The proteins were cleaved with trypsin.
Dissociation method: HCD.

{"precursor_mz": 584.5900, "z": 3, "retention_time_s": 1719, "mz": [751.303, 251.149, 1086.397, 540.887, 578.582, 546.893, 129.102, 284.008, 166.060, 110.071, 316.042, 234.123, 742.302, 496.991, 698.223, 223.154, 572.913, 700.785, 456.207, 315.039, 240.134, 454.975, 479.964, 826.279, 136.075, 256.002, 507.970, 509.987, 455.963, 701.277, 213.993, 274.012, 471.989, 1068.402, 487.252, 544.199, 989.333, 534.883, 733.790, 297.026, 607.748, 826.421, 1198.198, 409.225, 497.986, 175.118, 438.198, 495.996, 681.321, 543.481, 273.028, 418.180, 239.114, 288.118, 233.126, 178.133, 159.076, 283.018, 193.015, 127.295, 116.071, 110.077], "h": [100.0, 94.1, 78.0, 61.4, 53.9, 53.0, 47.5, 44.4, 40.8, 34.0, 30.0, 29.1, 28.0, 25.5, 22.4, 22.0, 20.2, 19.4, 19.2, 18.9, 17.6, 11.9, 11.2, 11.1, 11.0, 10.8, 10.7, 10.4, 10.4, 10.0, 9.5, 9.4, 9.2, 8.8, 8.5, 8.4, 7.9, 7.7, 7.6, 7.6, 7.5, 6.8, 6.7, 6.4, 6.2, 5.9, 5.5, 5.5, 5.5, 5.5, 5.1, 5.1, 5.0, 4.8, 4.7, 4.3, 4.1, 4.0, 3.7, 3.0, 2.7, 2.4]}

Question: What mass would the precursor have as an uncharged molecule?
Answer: The m/z less the proton mass (1.00728), all multiplied by 3, is 1750.748 Da.

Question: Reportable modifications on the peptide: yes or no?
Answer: Modified: yes (carbamidomethylation on C10, deamidation on N12 and carbamidomethylation on C13).

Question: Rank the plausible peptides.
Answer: IHTGEKPYEC[+57.0215]SN[+0.9840]C[+57.0215]R
Posterior probability: 90%
Next best: none found

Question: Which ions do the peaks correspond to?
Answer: H immonium = 110.071, Y immonium = 136.075, int TG = 159.076, y1 = 175.118, a2 = 223.154, int HT = 239.114, b2 = 251.149, int TGE = 288.118, y13(3+) = 546.893, p-H2O(3+) = 578.582, y9(2+) = 607.748, y11(2+) = 700.785, y12-H2O(2+) = 742.302, y12(2+) = 751.303, y6 = 826.279, y7 = 989.333, y8 = 1086.397